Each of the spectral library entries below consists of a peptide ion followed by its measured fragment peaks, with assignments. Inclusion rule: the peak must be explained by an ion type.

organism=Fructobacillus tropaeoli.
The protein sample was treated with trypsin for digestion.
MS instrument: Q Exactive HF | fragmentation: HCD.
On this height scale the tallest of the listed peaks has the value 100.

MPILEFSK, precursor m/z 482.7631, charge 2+
60.045/3 = imm(S)
70.066/71 = imm(P)
84.045/4 = imm(E-H2O)
84.081/34 = imm(K-NH3)
86.097/89 = imm(L/I)
101.107/3 = imm(K)
102.055/4 = imm(E)
104.053/100 = imm(M)
120.081/20 = imm(F)
129.102/24 = y1-H2O
130.086/10 = y1-NH3
147.113/16 = y1
183.149/43 = int PI-CO
199.181/2 = int IL-CO
201.105/7 = a2
211.144/19 = int PI
215.138/2 = int LE-CO
216.133/3 = y2-H2O
227.175/4 = int IL
229.100/3 = b2
234.145/11 = y2
235.107/2 = int FS
243.134/6 = int LE
324.225/4 = int PIL
342.183/7 = b3
356.216/3 = int ILE
381.213/17 = y3
390.202/4 = int LEF
417.242/4 = y7^2
453.270/9 = int PILE
492.245/4 = y4-H2O
510.256/12 = y4
600.341/2 = int PILEF
623.339/26 = y5
736.426/10 = y6
833.472/6 = y7
Reliability: 99%

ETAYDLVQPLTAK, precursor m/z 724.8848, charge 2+
70.066/37 = imm(P)
72.081/27 = imm(V)
84.045/7 = imm(E-H2O)
84.081/8 = imm(K-NH3)
86.097/42 = imm(L/I)
101.071/14 = imm(Q)
102.055/11 = a1
129.102/21 = y1-H2O
130.087/6 = y1-NH3
136.076/100 = imm(Y)
147.113/26 = y1
173.091/8 = int TA
201.124/7 = y2-NH3
203.102/15 = a2
207.113/56 = int AY-CO
213.087/41 = b2-H2O
218.149/18 = y2
229.117/8 = int DL
231.097/11 = b2
235.108/20 = int AY
279.096/18 = int YD
284.124/43 = b3-H2O
302.134/17 = b3
319.197/39 = y3
350.134/17 = int AYD
392.181/10 = int YDL
447.190/29 = b4-H2O
529.333/83 = y5
562.211/20 = b5-H2O
639.381/11 = y6-H2O
640.365/20 = y6-NH3
657.391/9 = y6
756.456/15 = y7
Reliability: 99%

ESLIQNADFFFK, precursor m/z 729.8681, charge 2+
84.045/4 = imm(E-H2O)
84.082/3 = imm(K-NH3)
86.097/100 = imm(L/I)
101.071/6 = imm(Q)
102.056/3 = a1
120.081/12 = imm(F)
129.102/6 = y1-H2O
130.087/3 = y1-NH3
147.113/8 = y1
173.128/6 = int SL-CO
183.112/1 = int SL-H2O
186.088/2 = int NA
189.087/3 = a2
199.071/12 = b2-H2O
199.181/6 = int LI-CO
201.123/5 = int SL
217.082/10 = b2
227.177/2 = int LI
242.151/3 = int IQ
243.109/2 = int QN
263.104/1 = int DF
276.172/3 = y2-H2O
294.182/8 = y2
295.145/2 = int FF
312.155/18 = b3-H2O
330.166/11 = b3
334.140/1 = int ADF
410.172/1 = int DFF
415.252/2 = a4
425.241/2 = b4-H2O
429.172/1 = int QNAD
441.249/5 = y3
443.250/1 = b4
448.184/2 = int NADF
481.205/1 = int ADFF
588.319/4 = y4
703.346/2 = y5
Reliability: 99%

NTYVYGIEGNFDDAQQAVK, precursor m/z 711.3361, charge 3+
72.081/18 = imm(V)
74.060/8 = y1^2
84.045/15 = imm(E-H2O)
84.081/15 = imm(K-NH3)
86.097/100 = imm(L/I)
87.056/21 = a1
88.040/10 = imm(D)
101.071/12 = imm(Q)
102.055/30 = imm(E)
120.081/81 = imm(F)
129.102/13 = y1-H2O
130.086/23 = y1-NH3
136.076/73 = imm(Y)
143.118/14 = int GI-CO
147.113/44 = y1
159.077/3 = int EG-CO
169.061/5 = int EG-H2O
171.112/8 = int GI
172.072/10 = int GN
187.071/4 = int EG
188.103/24 = a2
198.086/7 = b2-H2O
199.070/3 = b2-NH3
200.103/7 = int AQ
215.138/4 = int IE-CO
216.098/33 = b2
221.091/4 = int YG
234.123/5 = int NF-CO
235.144/14 = int YV-CO
237.124/3 = int TY-CO
243.134/4 = int IE
246.182/13 = y2
257.124/3 = int QQ
262.119/2 = int NF
263.138/13 = int YV
265.118/5 = int TY
283.102/10 = int EGN-H2O
299.172/3 = int QAV
301.115/4 = int EGN
315.128/3 = int DAQ
317.218/15 = y3
320.161/5 = int VYG
334.175/5 = int YGI
351.166/6 = a3
361.151/17 = b3-H2O
378.126/5 = int FDD
379.161/28 = b3
428.253/4 = y4-NH3
443.189/2 = int DAQQ
445.276/11 = y4
450.236/2 = a4
478.229/12 = b4
556.304/4 = y5-NH3
573.331/7 = y5
644.371/8 = y6
681.291/4 = b6-NH3
759.400/6 = y7
874.418/4 = y8
Reliability: 99%

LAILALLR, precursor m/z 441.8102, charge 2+
86.097/100 = imm(L/I)
157.134/22 = a2
175.119/8 = y1
185.129/21 = b2
199.180/7 = int IL-CO
227.176/4 = int IL
271.175/2 = y2-NH3
288.202/2 = y2
298.214/10 = b3
401.289/4 = y3
472.323/20 = y4
585.409/19 = y5
698.493/10 = y6
769.528/2 = y7
Reliability: 99%